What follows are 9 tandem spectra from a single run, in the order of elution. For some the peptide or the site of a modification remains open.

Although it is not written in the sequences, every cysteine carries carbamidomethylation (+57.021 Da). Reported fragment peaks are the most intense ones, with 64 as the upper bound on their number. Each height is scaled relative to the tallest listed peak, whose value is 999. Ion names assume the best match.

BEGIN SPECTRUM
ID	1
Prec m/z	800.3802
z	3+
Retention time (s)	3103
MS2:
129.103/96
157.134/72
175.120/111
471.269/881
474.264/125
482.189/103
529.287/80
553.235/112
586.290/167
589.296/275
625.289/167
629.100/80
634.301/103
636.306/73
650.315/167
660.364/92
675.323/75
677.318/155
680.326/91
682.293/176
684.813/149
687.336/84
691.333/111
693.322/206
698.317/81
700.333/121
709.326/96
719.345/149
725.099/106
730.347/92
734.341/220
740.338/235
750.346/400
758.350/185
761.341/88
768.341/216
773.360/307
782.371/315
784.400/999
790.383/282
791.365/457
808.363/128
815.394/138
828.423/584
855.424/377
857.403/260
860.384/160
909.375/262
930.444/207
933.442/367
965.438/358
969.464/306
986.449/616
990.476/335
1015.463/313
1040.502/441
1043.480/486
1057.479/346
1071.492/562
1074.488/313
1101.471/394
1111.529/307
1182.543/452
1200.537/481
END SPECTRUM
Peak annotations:
m/z 175.120: y1 +R
m/z 471.269: y4 +PAQ
m/z 586.290: y5 +D
m/z 687.336: y6 +T
m/z 784.400: y7 +P
m/z 855.424: y8 +A
m/z 969.464: y9 +N
m/z 1040.502: y10 +A
m/z 1111.529: y11 +A
m/z 680.326: y13-NH3++
m/z 815.394: y16-H2O++
m/z 157.134: a2
Peptide candidates:
1) ALSTN(+0.98)DM(+15.99)TLGQHAANAPTDPAQR picked at isotope +2 - 65%
2) ALSTNDM(+15.99)TLGQ(+0.98)HAANAPTDPAQR picked at isotope +2 - 15%
3) ALSTNDM(+15.99)TLGQHAANAPTDPAQR picked at isotope +3 - 10%

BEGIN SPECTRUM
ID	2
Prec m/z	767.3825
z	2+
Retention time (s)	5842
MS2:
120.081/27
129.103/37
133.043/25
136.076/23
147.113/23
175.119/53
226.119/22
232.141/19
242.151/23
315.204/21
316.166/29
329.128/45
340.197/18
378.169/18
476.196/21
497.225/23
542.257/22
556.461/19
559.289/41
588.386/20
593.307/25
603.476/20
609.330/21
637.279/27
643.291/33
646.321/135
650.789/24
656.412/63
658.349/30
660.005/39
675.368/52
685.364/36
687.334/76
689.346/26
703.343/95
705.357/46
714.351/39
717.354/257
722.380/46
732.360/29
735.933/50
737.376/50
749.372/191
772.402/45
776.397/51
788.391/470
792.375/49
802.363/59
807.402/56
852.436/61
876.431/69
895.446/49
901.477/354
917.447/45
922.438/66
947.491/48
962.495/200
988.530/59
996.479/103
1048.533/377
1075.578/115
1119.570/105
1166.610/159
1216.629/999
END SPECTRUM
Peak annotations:
m/z 175.119: y1 +R
m/z 232.141: y2 +G
m/z 559.289: y5 +PTE
m/z 646.321: y6 +S
m/z 717.354: y7 +A
m/z 788.391: y8 +A
m/z 901.477: y9 +L
m/z 1048.533: y10 +F
m/z 1119.570: y11 +A
m/z 1216.629: y12 +P
m/z 542.257: y5-NH3
m/z 129.103: a2
m/z 316.166: internal-PAF
m/z 329.128: internal-CPA
m/z 476.196: internal-CPAF
m/z 120.081: Imm-F
m/z 133.043: Imm-C(cam)
Peptide candidates:
1) GVCPAFLAASPTEGR picked at isotope +1 - 99%
Modified residues: only the fixed ones

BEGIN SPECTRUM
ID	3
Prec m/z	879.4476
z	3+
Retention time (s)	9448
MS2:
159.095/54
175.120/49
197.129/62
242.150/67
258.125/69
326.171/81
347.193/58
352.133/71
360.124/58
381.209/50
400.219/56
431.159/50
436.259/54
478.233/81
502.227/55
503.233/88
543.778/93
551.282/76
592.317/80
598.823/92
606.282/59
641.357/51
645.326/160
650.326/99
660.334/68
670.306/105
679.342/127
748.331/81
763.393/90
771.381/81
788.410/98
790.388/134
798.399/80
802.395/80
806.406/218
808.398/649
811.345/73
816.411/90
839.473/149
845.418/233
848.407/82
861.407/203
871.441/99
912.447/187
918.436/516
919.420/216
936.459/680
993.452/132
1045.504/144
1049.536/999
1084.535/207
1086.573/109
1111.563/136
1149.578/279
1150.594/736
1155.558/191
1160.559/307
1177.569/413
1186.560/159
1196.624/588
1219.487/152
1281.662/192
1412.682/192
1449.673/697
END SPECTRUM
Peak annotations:
m/z 436.259: y4
m/z 551.282: y5 +D
m/z 679.342: y6 +Q
m/z 808.398: y7 +E
m/z 936.459: y8 +Q
m/z 1049.536: y9 +I
m/z 1177.569: y10 +Q
m/z 1449.673: y13 +SGQ
m/z 798.399: y22+++
m/z 242.150: b2 +IQ
m/z 400.219: b4 +SA
m/z 641.357: b6 +LQ
m/z 788.410: b7 +M(+15.99)
m/z 1086.573: b10 +LNA
m/z 790.388: y7-H2O
m/z 918.436: y8-H2O
m/z 919.420: y8-NH3
m/z 1160.559: y10-NH3
m/z 771.381: b7-NH3
m/z 503.233: internal-QM(+15.99)LN
Peptide candidates:
1) IQSALQM(+15.99)LNAVSGQQIQEQDFAAK picked at isotope +2 - 98%
Modified residues: oxidation on M7

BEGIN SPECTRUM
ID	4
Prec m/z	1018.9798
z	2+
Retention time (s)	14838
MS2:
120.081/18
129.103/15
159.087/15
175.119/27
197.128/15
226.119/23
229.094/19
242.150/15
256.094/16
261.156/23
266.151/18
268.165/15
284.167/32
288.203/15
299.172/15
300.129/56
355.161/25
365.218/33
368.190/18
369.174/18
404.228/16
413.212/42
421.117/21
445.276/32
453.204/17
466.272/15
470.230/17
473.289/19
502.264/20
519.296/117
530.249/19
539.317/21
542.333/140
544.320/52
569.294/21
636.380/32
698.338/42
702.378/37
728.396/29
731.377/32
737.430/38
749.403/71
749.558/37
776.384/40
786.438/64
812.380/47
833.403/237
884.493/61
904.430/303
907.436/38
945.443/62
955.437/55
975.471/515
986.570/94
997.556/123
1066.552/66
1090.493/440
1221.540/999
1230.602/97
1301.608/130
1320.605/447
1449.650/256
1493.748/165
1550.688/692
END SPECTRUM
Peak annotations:
m/z 175.119: y1 +R
m/z 288.203: y2 +I
m/z 473.289: y4 +AN
m/z 544.320: y5 +A
m/z 833.403: y7 +CE
m/z 904.430: y8 +A
m/z 975.471: y9 +A
m/z 1090.493: y10 +D
m/z 1221.540: y11 +M
m/z 1320.605: y12 +V
m/z 1449.650: y13 +E
m/z 1550.688: y14 +T
m/z 355.161: b4-H2O
m/z 569.294: b6-H2O
m/z 698.338: b7-H2O
m/z 299.172: internal-ANI
Peptide candidates:
1) VDASLTEVMDAACEAANIR picked at isotope +1 - 99%
Modified residues: only the fixed ones

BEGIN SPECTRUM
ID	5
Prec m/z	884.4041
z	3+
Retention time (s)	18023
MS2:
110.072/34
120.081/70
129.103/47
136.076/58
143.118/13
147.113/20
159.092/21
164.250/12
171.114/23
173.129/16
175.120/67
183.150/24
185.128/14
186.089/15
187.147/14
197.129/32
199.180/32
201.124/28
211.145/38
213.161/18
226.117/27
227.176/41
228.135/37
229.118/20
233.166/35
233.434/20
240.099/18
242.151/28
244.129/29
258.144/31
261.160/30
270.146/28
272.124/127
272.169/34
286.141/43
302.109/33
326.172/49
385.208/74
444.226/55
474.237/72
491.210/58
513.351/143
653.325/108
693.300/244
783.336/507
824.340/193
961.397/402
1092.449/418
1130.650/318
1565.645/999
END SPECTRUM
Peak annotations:
m/z 175.120: y1 +R
m/z 693.300: y6
m/z 824.340: y7 +M
m/z 961.397: y8 +H
m/z 1092.449: y9 +M
m/z 783.336: y13++
m/z 272.124: b3 +DGV
m/z 385.208: b4 +L
m/z 244.129: a3
m/z 143.118: internal-GL-CO
m/z 171.114: internal-GL
m/z 199.180: internal-LL-CO
m/z 201.124: internal-LD-CO
m/z 213.161: internal-VL
m/z 227.176: internal-LL
m/z 229.118: internal-LD
m/z 286.141: internal-LDG
m/z 474.237: internal-PYNV
m/z 110.072: Imm-H
m/z 136.076: Imm-Y
m/z 159.092: Imm-W
Peptide candidates:
1) DGVLLDGLWDPYNVMHMGACTER picked at isotope +2 - 90%
Modified residues: only the fixed ones

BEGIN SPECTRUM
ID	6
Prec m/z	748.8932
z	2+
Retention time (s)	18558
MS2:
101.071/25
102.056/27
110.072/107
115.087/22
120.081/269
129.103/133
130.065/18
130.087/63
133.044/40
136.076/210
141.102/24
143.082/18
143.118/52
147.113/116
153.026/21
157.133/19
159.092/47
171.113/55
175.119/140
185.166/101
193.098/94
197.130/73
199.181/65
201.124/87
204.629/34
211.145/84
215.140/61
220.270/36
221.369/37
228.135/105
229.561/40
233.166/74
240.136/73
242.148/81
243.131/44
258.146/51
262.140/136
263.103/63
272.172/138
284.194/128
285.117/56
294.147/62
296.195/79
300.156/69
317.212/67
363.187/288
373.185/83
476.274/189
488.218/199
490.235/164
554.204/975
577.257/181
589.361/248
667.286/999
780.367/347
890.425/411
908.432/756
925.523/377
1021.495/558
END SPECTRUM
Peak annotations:
m/z 147.113: y1 +K
m/z 262.140: y2 +D
m/z 363.187: y3 +T
m/z 476.274: y4 +L
m/z 589.361: y5 +L
m/z 554.204: b4
m/z 667.286: b5 +I
m/z 780.367: b6 +L
m/z 908.432: b7 +Q
m/z 129.103: y1-H2O
m/z 130.087: y1-NH3
m/z 890.425: b7-H2O
m/z 197.130: internal-LT-H2O
m/z 215.140: internal-LT
m/z 242.148: internal-LQ
m/z 101.071: Imm-Q
m/z 110.072: Imm-H
m/z 133.044: Imm-C(cam)
Peptide candidates:
1) (+27.99)-ICHDILQLLTDK - 85%
Modified residues: formylation on the N-terminus

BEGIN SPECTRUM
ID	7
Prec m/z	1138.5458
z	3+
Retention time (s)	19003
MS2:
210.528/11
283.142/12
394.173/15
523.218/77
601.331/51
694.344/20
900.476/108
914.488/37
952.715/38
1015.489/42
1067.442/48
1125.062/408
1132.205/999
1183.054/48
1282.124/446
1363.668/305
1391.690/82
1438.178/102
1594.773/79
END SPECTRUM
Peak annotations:
m/z 601.331: y5
m/z 900.476: y8 +VAE
m/z 1125.062: y20++
m/z 1282.124: y24++
m/z 1363.668: y25++ +Y
m/z 283.142: b3 +QPG
m/z 394.173: b4-NH3
m/z 523.218: b5-NH3
m/z 1132.205: p-H2O+++
Peptide candidates:
1) QPGQEFYGAADAGAQFLRDEFVDVAEPSELR picked at isotope +1 - 55%

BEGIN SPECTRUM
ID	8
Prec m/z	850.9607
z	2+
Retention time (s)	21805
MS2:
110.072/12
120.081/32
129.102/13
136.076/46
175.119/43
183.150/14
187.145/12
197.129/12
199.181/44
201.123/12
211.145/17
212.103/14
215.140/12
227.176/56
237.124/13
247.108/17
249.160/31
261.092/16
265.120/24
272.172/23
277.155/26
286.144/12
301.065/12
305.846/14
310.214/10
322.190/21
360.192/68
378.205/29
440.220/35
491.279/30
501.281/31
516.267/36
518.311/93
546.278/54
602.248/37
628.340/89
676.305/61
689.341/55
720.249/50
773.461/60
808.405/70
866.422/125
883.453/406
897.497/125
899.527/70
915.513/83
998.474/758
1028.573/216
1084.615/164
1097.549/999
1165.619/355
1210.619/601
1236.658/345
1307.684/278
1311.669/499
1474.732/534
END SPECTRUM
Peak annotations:
m/z 175.119: y1 +R
m/z 322.190: y2 +F
m/z 518.311: y4 +PV
m/z 883.453: y6 +W(+31.99)F
m/z 998.474: y7 +D
m/z 1097.549: y8 +V
m/z 1210.619: y9 +L
m/z 1311.669: y10 +T
m/z 1474.732: y11 +Y
m/z 227.176: b2 +IL
m/z 491.279: b4 +YT
m/z 501.281: y4-NH3
m/z 866.422: y6-NH3
m/z 199.181: a2
m/z 187.145: internal-TL-CO
m/z 197.129: internal-PV
m/z 215.140: internal-TL
m/z 237.124: internal-YT-CO
m/z 247.108: internal-YT-H2O
m/z 249.160: internal-LY-CO
m/z 265.120: internal-YT
m/z 277.155: internal-LY
m/z 360.192: internal-LYT-H2O
m/z 378.205: internal-LYT
m/z 120.081: Imm-F
m/z 136.076: Imm-Y
Peptide candidates:
1) ILYTLVDW(+31.99)FPVFR - 90%
Modified residues: dioxidation on W8

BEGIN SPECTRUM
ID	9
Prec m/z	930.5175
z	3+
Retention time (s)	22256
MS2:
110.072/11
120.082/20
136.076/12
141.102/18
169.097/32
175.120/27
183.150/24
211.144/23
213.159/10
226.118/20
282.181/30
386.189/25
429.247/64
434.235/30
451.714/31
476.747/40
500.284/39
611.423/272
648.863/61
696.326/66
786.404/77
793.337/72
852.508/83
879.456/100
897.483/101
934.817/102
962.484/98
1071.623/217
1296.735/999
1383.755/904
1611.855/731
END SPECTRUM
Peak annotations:
m/z 175.120: y1 +R
m/z 611.423: y5
m/z 1071.623: y8 +W(+31.99)LE
m/z 1296.735: y10 +PQ
m/z 648.863: y10++
m/z 1383.755: y11 +S
m/z 1611.855: y13 +EV
m/z 169.097: b2 +AP
m/z 282.181: b3 +I
m/z 429.247: b4 +F
m/z 500.284: b5 +A
m/z 141.102: a2
m/z 183.150: internal-PI-CO
m/z 211.144: internal-PI
m/z 226.118: internal-PQ
m/z 110.072: Imm-H
m/z 120.082: Imm-F
Peptide candidates:
1) APIFAILDSHIEVSPQW(+31.99)LEPLLLR - 40%

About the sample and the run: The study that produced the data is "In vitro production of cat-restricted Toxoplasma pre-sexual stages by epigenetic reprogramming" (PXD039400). Species in the dataset: Homo sapiens and Toxoplasma gondii RH. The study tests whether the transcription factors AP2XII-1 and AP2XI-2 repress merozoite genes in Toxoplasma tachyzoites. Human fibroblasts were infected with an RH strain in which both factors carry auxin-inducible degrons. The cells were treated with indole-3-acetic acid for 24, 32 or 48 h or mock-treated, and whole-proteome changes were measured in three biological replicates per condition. Sample details: strain: RH AP2XII-1 mAID / AP2XI-2 mAID; material: infected human foreskin fibroblast cells; genotype: AP2XII-1 and AP2XI-2 conditional double knockdown (auxin-inducible degron); treatment: indole-3-acetic acid (AP2 depletion); time: 48 h; medium: DMEM with 10% fetal bovine serum. The proteins had been digested by trypsin. What were the spectra measured on? Q Exactive HF.